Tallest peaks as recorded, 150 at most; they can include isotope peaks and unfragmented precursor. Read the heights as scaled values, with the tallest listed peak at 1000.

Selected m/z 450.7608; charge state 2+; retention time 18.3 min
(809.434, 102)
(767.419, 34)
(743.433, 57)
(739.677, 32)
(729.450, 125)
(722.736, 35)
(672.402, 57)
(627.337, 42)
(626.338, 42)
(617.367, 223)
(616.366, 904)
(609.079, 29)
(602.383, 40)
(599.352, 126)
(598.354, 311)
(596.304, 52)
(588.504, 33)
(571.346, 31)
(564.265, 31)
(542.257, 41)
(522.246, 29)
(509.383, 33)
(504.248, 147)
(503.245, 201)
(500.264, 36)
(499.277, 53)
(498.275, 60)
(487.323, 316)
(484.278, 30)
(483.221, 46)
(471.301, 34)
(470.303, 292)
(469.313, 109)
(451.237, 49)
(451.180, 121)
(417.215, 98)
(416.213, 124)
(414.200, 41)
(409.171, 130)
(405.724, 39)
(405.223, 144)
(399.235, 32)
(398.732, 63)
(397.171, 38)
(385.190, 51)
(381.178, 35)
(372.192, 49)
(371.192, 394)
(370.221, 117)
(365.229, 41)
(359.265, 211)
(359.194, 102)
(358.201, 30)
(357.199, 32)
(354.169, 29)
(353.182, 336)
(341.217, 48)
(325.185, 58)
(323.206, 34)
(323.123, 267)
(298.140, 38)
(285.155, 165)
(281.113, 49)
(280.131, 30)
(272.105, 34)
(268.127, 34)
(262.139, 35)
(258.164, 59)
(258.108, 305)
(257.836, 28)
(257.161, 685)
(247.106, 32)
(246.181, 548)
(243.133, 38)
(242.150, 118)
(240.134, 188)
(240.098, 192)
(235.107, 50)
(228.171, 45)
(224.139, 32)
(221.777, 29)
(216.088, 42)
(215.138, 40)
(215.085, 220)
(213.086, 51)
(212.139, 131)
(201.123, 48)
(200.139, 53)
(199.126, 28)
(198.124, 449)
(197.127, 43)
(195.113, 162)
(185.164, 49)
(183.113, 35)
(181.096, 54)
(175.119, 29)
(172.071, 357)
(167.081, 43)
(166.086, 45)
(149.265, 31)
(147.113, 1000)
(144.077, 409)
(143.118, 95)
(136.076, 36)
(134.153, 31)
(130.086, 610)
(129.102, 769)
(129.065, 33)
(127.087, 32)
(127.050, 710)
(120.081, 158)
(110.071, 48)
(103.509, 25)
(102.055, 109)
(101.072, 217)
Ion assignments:
m/z 147.113: y1
m/z 246.181: y2
m/z 359.265: y3
m/z 487.323: y4
m/z 616.366: y5
m/z 729.450: y6
m/z 365.229: y6++
m/z 172.071: b1
m/z 285.155: b2
m/z 414.200: b3
m/z 542.257: b4
m/z 129.102: y1-H2O
m/z 130.086: y1-NH3
m/z 228.171: y2-H2O
m/z 469.313: y4-H2O
m/z 598.354: y5-H2O
m/z 268.127: b2-NH3
m/z 397.171: b3-NH3
m/z 144.077: a1
m/z 257.161: a2
m/z 215.138: LE-CO internal
m/z 240.098: EQ-H2O internal
m/z 242.150: QL internal
m/z 243.133: LE internal
m/z 258.108: EQ internal
m/z 341.217: QLV internal
m/z 353.182: LEQ-H2O internal
m/z 371.192: LEQ internal
m/z 484.278: LEQL internal
m/z 101.072: Q immonium
m/z 102.055: E immonium
m/z 258.164: a2 isotope
m/z 372.192: LEQ internal isotope
m/z 617.367: y5 isotope
Best candidate: (cam)-NLEQLVK (probable)
Share of listed intensity explained: 58%
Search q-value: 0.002
Observed mass: 899.507 Da
Residues the ladder does not order: none

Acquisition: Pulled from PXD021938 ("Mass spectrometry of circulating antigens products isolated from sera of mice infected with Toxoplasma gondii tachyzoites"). Recorded for this sample: organism: Mus musculus infected with Toxoplasma gondii; material: serum; treatment: infection with T. gondii RH tachyzoites; time: 60 h post-infection; extract: immunoprecipitation with anti-ESA mouse serum, SDS-PAGE. enzyme=trypsin. The spectra were recorded on Q Exactive HF.